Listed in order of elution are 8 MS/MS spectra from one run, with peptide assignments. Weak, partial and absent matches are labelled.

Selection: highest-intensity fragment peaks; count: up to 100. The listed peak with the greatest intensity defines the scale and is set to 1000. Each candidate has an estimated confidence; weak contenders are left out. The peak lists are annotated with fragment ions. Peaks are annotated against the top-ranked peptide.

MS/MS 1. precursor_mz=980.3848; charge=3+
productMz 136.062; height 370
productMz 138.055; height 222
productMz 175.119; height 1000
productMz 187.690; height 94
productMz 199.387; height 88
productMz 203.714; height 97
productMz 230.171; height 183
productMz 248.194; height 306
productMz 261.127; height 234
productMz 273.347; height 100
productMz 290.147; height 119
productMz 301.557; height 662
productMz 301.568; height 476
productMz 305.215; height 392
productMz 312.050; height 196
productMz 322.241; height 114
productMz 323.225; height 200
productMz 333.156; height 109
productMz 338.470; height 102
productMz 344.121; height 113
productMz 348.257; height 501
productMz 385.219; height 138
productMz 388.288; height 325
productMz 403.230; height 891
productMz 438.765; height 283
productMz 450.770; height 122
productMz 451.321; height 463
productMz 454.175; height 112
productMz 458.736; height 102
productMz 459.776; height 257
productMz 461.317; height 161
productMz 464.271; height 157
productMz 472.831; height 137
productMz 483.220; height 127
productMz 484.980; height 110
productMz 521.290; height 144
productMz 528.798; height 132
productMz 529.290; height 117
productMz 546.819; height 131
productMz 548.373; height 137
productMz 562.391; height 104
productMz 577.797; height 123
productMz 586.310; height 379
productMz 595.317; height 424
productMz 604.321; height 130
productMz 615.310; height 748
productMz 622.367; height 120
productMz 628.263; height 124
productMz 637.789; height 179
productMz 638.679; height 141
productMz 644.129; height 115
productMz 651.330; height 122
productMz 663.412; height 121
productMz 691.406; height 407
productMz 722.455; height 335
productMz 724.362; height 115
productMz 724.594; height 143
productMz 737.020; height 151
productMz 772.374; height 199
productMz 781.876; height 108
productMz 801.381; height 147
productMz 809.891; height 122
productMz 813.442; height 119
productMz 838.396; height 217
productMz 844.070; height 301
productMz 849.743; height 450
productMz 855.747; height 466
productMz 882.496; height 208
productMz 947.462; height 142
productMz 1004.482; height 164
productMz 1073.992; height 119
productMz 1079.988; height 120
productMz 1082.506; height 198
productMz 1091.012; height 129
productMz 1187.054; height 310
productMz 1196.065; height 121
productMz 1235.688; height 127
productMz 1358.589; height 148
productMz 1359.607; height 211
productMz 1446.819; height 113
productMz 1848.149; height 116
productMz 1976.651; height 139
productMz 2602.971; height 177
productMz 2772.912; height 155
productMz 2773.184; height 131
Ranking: no reliable match

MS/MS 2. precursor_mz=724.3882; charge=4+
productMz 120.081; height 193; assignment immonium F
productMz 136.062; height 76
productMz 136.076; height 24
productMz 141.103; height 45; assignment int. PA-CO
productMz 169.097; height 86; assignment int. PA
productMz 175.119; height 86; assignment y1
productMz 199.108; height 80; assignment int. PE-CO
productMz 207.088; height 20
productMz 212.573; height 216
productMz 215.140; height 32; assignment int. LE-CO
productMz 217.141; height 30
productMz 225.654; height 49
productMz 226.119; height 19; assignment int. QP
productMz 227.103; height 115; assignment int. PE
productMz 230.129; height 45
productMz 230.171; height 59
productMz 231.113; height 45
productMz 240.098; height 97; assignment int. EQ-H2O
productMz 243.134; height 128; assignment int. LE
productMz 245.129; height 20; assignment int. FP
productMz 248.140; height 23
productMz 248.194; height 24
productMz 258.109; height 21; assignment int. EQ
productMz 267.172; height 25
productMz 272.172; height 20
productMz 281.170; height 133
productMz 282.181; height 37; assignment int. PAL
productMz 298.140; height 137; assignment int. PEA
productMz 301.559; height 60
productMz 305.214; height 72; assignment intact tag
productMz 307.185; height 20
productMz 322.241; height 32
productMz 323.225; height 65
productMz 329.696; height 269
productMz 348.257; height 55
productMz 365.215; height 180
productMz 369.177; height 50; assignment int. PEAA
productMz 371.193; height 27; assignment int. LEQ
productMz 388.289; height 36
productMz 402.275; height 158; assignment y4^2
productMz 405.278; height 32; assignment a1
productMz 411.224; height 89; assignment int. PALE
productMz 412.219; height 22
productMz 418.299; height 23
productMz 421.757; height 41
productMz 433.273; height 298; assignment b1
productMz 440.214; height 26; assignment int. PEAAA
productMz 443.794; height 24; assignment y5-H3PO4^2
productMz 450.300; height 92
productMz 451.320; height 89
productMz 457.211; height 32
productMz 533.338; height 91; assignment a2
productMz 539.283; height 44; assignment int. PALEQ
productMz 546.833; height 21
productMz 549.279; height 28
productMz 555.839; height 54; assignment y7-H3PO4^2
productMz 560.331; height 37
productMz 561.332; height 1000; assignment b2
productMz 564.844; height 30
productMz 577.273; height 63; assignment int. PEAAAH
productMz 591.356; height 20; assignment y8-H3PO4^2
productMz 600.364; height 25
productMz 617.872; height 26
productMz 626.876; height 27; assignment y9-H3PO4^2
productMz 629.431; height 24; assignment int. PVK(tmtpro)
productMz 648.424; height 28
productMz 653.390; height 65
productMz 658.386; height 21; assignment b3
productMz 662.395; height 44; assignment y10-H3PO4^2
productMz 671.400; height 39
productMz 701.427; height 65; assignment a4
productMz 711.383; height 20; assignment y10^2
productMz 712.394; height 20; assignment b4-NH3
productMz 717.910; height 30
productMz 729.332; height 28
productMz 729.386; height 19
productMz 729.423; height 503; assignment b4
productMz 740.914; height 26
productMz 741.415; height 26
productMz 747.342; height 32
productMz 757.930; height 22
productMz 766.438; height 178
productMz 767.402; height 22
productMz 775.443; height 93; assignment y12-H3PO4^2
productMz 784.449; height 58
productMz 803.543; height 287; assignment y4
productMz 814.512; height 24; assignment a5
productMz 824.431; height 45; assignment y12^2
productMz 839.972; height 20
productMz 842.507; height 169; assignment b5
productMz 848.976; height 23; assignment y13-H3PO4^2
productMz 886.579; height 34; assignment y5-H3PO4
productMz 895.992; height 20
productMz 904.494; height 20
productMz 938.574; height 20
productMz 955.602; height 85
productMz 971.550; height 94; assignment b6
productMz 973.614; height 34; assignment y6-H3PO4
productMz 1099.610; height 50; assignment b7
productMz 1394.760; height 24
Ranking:
* (tmtpro)-QQPALEQFPEAAAHST(ph)PVK(tmtpro)R selected as M+1 - secure
Modified residues: a TMTpro tag on the N-terminus, phosphorylation on T16 and a TMTpro tag on K19
Cleavages seen: 11 of 19

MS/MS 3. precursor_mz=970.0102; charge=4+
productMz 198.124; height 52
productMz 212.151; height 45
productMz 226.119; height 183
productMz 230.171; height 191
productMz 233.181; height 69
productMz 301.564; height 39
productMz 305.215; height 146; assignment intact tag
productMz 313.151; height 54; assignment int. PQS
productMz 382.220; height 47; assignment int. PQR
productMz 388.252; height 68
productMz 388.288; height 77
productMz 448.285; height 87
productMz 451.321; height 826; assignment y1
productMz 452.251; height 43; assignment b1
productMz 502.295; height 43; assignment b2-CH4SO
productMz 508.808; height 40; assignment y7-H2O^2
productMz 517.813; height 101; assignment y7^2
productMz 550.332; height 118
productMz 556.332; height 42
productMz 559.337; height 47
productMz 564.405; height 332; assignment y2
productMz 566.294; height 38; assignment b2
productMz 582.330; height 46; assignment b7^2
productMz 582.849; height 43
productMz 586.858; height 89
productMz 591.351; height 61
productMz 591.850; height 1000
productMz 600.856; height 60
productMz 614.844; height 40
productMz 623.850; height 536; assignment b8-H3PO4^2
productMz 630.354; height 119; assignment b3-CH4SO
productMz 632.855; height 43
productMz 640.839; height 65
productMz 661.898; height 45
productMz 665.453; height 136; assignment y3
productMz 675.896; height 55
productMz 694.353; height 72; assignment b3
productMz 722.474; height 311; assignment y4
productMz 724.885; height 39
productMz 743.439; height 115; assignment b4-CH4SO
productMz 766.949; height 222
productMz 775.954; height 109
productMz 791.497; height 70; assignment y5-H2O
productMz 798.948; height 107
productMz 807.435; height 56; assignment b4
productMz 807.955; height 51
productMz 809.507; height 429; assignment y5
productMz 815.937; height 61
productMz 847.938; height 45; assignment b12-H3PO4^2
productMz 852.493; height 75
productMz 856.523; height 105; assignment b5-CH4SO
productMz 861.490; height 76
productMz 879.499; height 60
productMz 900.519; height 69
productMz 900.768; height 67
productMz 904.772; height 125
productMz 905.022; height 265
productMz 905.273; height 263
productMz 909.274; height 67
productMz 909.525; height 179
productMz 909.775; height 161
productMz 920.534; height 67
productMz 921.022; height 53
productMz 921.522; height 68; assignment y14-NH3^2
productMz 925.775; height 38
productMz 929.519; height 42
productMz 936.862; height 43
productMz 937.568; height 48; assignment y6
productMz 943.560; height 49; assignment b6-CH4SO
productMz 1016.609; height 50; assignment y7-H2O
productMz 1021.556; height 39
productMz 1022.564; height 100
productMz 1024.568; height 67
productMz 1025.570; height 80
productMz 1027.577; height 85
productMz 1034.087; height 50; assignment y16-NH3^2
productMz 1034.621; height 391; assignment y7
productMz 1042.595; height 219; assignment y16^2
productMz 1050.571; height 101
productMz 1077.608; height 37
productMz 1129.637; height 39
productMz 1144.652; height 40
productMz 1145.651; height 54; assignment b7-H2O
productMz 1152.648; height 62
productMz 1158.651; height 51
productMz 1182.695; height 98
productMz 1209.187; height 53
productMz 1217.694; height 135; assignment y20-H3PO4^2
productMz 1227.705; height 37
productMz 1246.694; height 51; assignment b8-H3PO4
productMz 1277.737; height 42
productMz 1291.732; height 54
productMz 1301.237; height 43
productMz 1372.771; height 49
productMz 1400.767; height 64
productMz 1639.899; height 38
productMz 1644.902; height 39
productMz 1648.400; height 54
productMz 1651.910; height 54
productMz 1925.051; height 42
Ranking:
* (tmtpro)-M(ox)NQLLSRT(ph)PALS(ph)PQRPLTTQQPQSGTLK(tmtpro) selected as M+1 - probable
Modified residues: a TMTpro tag on the N-terminus, oxidation on M1, phosphorylation on T8, phosphorylation on S12 and a TMTpro tag on K28
Cleavages seen: 13 of 27
Protein: Synapsin-2 (Syn2, Q64332)

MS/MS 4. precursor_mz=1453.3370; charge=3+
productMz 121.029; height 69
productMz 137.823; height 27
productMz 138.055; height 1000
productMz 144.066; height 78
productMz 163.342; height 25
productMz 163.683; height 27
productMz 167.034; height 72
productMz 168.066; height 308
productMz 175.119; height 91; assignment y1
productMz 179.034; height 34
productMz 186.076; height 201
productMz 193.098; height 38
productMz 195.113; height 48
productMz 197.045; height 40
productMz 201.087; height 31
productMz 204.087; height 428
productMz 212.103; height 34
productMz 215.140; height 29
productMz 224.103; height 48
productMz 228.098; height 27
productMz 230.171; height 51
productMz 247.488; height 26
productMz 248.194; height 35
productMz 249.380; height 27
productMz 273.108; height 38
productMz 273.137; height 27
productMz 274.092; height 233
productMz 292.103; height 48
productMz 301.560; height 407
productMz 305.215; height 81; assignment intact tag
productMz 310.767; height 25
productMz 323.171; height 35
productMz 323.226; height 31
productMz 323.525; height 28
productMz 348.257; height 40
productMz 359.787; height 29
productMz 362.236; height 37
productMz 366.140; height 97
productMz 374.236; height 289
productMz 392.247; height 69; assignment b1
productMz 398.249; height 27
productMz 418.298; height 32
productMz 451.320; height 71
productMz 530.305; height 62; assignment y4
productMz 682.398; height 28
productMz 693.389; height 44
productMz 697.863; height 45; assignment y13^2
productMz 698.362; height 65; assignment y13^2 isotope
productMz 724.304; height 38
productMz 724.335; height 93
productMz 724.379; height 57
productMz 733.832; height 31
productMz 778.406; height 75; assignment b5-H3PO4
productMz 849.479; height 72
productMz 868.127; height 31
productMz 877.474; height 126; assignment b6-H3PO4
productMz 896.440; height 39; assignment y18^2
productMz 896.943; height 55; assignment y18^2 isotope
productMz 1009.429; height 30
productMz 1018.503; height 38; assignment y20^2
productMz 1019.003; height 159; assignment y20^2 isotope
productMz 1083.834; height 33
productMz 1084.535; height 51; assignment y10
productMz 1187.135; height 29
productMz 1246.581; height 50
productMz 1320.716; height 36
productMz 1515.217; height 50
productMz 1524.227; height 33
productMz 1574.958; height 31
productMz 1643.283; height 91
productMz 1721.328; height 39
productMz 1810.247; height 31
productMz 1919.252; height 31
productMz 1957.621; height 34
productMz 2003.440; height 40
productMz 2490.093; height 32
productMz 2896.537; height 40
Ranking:
* (tmtpro)-SPS(ph)YGVPSAPPTLEGS(ph)AEEPFPGGGEGPRPGPSSEQLNR selected as M+2 - outside chance
* (tmtpro)-S(ph)PSYGVPSAPPTLEGS(ph)AEEPFPGGGEGPRPGPSSEQLNR selected as M+2 - outside chance
* (tmtpro)-SPS(ph)YGVPSAPPT(ph)LEGSAEEPFPGGGEGPRPGPSSEQLNR selected as M+2 - outside chance
* (tmtpro)-SPS(ph)YGVPS(ph)APPTLEGSAEEPFPGGGEGPRPGPSSEQLNR selected as M+2 - outside chance

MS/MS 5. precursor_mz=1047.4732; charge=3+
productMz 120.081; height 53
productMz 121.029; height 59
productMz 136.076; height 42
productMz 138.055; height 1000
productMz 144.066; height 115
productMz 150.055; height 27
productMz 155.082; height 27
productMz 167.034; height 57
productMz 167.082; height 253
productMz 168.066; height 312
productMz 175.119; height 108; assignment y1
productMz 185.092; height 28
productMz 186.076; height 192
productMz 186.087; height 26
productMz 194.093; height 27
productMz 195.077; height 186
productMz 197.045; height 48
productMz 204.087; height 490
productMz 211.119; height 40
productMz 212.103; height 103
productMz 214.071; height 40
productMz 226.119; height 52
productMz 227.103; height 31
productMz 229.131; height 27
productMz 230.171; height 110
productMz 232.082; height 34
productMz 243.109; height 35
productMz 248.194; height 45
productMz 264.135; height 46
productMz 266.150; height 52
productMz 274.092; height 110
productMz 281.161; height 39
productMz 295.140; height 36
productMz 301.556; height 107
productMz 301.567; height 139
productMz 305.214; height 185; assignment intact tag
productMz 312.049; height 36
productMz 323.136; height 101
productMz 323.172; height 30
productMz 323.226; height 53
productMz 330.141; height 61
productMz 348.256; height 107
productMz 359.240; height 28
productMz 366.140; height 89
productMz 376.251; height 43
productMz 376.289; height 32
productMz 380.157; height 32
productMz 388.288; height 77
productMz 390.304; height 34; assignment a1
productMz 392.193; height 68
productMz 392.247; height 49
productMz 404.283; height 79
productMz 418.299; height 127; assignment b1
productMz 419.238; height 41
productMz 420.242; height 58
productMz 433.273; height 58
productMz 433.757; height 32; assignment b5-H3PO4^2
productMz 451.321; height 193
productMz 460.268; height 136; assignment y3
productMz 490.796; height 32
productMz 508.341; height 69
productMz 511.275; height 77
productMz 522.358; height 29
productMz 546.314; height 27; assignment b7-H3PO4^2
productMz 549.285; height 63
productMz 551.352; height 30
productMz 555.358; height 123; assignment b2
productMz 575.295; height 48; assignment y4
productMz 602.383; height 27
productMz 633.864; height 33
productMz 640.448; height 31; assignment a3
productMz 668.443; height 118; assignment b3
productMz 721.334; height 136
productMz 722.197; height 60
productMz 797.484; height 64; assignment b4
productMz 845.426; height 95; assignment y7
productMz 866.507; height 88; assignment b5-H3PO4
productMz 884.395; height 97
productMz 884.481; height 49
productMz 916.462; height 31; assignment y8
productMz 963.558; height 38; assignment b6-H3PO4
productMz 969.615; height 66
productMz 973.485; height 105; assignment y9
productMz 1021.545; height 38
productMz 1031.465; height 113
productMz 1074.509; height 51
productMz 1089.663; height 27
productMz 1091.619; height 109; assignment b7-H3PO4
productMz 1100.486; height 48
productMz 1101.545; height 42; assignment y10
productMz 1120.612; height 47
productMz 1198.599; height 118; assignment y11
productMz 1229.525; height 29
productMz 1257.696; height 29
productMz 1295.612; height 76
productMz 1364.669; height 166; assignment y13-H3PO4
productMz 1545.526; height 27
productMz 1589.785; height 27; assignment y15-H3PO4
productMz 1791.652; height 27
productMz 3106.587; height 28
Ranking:
* (tmtpro)-LHLES(ph)PQPS(ph)PQPS(ph)PQGAGNVDVWR - secure
Modified residues: a TMTpro tag on the N-terminus, phosphorylation on S5, phosphorylation on S9 and phosphorylation on S13
Cleavages seen: 12 of 23
Protein: Cdc42 effector protein 2 (Cdc42ep2, Q8JZX9)

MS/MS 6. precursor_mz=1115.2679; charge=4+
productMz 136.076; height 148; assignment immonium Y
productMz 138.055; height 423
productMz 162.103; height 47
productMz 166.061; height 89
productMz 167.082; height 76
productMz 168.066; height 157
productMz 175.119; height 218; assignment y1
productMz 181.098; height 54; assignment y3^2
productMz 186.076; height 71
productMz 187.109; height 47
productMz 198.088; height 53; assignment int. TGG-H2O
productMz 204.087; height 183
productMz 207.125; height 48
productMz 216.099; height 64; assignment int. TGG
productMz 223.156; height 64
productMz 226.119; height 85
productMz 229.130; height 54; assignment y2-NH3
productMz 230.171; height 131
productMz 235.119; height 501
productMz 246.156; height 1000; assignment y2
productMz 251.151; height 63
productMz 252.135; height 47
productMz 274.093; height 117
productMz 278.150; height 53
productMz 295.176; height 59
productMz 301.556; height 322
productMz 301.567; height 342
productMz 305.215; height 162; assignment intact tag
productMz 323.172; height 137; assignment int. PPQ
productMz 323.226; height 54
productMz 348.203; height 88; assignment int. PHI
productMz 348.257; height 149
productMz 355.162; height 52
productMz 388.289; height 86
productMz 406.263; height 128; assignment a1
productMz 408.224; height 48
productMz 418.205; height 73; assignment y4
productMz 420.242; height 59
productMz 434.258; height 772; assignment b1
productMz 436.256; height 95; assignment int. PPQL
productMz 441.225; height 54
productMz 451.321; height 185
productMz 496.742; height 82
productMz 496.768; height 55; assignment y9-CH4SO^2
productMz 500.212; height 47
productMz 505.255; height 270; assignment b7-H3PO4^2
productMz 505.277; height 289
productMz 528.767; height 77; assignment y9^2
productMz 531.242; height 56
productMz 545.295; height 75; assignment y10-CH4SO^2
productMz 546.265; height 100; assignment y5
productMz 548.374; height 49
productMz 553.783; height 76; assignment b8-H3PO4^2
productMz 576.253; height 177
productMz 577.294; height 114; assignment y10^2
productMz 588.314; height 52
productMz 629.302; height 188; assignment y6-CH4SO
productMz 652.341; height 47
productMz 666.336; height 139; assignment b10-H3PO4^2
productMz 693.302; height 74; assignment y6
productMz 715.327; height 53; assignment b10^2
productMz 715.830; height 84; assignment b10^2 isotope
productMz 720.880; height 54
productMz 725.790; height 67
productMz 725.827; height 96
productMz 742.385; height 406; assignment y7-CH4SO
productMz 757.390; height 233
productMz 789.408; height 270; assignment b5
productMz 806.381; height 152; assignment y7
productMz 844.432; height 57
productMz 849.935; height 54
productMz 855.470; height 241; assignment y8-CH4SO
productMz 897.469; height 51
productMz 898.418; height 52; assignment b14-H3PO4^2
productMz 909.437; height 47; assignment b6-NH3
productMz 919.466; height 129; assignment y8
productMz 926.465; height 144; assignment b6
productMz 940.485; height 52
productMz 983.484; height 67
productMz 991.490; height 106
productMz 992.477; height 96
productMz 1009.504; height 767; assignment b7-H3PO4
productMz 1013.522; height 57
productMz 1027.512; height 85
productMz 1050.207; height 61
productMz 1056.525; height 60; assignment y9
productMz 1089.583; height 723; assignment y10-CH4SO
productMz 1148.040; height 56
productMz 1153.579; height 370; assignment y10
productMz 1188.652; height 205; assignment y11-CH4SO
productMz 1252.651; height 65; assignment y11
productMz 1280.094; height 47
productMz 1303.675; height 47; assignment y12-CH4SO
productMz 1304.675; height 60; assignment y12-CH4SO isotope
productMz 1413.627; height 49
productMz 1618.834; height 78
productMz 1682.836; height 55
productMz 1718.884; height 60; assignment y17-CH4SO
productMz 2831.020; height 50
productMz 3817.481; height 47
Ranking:
* (tmtpro)-EPSGNHT(ph)PPQLS(ph)PSLSQSTYTTGGSLDVPHIIM(ox)QGDAR selected as M+2 - uncertain
* (tmtpro)-EPSGNHT(ph)PPQLSPS(ph)LSQSTYTTGGSLDVPHIIM(ox)QGDAR selected as M+2 - outside chance

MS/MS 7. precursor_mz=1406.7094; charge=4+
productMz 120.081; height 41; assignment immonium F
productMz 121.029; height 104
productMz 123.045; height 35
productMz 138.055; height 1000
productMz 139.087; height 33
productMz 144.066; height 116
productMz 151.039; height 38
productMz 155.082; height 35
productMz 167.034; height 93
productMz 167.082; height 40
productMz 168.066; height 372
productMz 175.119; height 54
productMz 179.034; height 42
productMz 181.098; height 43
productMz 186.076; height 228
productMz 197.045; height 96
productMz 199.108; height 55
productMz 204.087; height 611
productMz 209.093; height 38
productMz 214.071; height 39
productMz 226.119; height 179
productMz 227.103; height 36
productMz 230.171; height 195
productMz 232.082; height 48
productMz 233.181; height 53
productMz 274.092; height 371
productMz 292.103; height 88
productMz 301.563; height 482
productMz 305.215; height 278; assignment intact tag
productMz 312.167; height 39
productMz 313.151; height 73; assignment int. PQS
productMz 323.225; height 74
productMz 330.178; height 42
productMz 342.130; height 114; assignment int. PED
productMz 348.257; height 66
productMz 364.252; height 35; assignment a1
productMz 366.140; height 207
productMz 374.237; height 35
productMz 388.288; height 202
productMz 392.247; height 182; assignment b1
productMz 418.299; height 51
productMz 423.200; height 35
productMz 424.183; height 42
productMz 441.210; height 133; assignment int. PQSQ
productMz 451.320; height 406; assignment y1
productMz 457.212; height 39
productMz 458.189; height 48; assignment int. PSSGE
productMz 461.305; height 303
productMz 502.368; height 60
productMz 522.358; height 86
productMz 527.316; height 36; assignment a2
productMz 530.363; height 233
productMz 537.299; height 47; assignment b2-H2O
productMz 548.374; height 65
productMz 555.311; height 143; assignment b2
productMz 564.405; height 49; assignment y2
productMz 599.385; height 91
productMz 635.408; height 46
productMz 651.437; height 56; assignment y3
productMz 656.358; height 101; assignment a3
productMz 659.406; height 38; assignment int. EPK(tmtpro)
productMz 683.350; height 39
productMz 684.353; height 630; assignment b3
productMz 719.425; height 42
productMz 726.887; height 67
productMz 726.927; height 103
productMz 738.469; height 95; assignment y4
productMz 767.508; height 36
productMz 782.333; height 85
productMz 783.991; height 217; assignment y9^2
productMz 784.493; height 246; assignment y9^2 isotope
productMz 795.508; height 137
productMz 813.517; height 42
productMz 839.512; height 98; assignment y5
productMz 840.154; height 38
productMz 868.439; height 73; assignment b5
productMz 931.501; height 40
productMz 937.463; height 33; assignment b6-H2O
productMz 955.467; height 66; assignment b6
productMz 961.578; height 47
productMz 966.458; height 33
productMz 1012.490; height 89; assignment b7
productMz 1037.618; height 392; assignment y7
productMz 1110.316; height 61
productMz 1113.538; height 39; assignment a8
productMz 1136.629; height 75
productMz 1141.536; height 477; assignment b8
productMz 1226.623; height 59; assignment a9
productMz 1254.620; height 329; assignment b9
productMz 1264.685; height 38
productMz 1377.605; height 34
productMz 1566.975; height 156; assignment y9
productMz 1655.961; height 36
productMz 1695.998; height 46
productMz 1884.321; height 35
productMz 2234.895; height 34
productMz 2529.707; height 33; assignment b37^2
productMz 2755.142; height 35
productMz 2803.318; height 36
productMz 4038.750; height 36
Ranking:
* (tmtpro)-SYEPSSGEIPQSQPEDPVS(ph)PK(tmtpro)PS(ph)PTFM(ox)ELEPK(tmtpro)PTTSSIK(tmtpro) selected as M+2 - uncertain
* (tmtpro)-SYEPSSGEIPQS(ph)QPEDPVSPK(tmtpro)PS(ph)PTFM(ox)ELEPK(tmtpro)PTTSSIK(tmtpro) selected as M+2 - outside chance
* (tmtpro)-SYEPSSGEIPQS(ph)QPEDPVS(ph)PK(tmtpro)PSPTFM(ox)ELEPK(tmtpro)PTTSSIK(tmtpro) selected as M+2 - outside chance
* (tmtpro)-SYEPSSGEIPQSQPEDPVS(ph)PK(tmtpro)PSPT(ph)FM(ox)ELEPK(tmtpro)PTTSSIK(tmtpro) selected as M+2 - outside chance

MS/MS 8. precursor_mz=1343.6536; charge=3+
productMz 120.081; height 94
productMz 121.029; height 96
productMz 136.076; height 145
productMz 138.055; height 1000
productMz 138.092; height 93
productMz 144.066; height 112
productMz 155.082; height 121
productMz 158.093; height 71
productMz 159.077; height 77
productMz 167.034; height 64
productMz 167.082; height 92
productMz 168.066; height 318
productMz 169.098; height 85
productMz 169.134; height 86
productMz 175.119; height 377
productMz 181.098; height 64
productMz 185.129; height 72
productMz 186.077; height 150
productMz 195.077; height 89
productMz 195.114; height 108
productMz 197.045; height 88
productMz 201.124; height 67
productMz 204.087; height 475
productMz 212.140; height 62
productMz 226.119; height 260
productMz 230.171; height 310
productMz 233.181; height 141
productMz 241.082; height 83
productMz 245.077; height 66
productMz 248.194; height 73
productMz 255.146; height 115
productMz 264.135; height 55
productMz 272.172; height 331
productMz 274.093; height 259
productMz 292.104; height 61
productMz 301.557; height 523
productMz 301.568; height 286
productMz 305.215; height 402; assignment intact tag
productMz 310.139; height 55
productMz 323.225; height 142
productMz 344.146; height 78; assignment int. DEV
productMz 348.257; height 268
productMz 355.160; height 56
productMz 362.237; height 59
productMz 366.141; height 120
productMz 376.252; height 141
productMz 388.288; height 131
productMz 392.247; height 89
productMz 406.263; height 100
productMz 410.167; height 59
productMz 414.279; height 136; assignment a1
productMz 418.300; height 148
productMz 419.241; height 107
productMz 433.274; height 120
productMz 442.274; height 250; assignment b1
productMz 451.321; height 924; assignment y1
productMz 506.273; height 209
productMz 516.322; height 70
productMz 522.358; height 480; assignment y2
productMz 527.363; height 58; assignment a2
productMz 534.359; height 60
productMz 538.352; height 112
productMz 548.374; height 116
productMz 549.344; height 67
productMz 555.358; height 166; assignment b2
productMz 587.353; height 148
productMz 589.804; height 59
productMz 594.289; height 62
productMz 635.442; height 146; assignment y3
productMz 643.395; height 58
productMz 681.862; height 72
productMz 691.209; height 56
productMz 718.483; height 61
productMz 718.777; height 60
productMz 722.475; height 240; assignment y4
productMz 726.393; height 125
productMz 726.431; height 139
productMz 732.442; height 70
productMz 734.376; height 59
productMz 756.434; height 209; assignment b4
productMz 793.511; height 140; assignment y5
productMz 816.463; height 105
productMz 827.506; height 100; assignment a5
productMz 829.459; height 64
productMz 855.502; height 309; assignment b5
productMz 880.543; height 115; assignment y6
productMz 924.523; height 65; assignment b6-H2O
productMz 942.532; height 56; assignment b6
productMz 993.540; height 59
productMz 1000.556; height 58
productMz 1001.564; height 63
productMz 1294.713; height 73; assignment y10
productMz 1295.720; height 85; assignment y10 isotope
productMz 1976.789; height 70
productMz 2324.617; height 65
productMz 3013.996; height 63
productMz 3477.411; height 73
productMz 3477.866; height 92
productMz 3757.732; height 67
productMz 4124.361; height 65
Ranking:
* (tmtpro)-HLSNVSS(ph)TGSIDM(ox)VDS(ph)PQLATLADEVSASLAK(tmtpro) selected as M+1 - uncertain
* (tmtpro)-HLSNVSST(ph)GSIDM(ox)VDS(ph)PQLATLADEVSASLAK(tmtpro) selected as M+1 - outside chance
* (tmtpro)-HLSNVSSTGS(ph)IDM(ox)VDS(ph)PQLATLADEVSASLAK(tmtpro) selected as M+1 - outside chance
* (tmtpro)-HLSNVSSTGSIDM(ox)VDS(ph)PQLAT(ph)LADEVSASLAK(tmtpro) selected as M+1 - outside chance

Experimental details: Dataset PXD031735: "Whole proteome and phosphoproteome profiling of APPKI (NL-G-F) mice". The sample was sourced from Mus musculus. Brain proteome and phosphoproteome of APP knock-in (NL-G-F) mice were profiled with TMT labelling and compared with wild type controls to understand molecular changes in amyloid pathology. Proteins were digested with trypsin. Acquisition details: instrument Q Exactive HF, fragmentation HCD.